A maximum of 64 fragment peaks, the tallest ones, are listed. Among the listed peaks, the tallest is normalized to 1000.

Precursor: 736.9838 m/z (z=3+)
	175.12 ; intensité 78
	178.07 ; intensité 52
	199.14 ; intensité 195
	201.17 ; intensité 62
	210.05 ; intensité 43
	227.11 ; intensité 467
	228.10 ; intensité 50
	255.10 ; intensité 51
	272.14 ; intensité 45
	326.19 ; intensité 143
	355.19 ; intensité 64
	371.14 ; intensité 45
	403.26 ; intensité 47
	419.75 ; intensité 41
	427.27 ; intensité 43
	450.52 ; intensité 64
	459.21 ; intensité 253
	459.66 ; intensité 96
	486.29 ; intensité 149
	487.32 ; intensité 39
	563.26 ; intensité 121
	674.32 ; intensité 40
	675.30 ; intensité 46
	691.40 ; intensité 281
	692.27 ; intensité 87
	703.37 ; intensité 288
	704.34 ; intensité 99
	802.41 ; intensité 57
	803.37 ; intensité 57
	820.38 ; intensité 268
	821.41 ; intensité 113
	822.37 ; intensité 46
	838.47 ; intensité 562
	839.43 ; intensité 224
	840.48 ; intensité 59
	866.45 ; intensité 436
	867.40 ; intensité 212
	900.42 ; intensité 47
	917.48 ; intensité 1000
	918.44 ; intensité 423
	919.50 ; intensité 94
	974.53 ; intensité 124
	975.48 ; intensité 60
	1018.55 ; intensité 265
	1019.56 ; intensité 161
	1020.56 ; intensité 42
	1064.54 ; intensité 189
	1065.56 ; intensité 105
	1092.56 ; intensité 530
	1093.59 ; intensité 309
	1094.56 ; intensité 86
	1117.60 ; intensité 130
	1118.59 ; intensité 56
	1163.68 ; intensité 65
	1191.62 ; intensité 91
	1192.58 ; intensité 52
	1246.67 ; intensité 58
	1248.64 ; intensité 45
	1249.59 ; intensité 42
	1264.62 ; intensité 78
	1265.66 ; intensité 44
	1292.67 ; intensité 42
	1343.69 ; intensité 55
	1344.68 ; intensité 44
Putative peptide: DRVDC[Carbamidomethyl]GYPEVTPEQC[Carbamidomethyl]NNR - 0.99
Mods: carbamidomethylation on C5 and carbamidomethylation on C15
Calculated mass: 2207.9324 Da
Backbone bonds with an ion: 13 of 17
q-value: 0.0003
Neutral mass: 2207.930 Da
What each peak is: y7 = 917.48; a7 = 838.47; b9 = 1092.56; b7 = 866.45; y7 isotope = 918.44; b9 isotope = 1093.59; b6 = 703.37; y5 = 691.40; y6 = 820.38; y8 = 1018.55; y7^2 = 459.21; b7 isotope = 867.40; a9 = 1064.54; y8 isotope = 1019.56; b4 = 486.29; y9 = 1117.60; y4 = 563.26; y6 isotope = 821.41; b6 isotope = 704.34; b10 = 1191.62; y5 isotope = 692.27; y1 = 175.12; y10 = 1246.67; y6-NH3 = 803.37; y6-H2O = 802.41; y9 isotope = 1118.59; y11 = 1343.69; b10 isotope = 1192.58; b2-NH3 = 255.10; y3 = 403.26; y7-NH3 = 900.42; b3 = 371.14; y11 isotope = 1344.68; b11 = 1292.67; y5-NH3 = 674.32; b4 isotope = 487.32

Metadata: Protein cleavage by trypsin. These are HCD spectra. Fragment masses are of low resolution, good to about 0.5 m/z.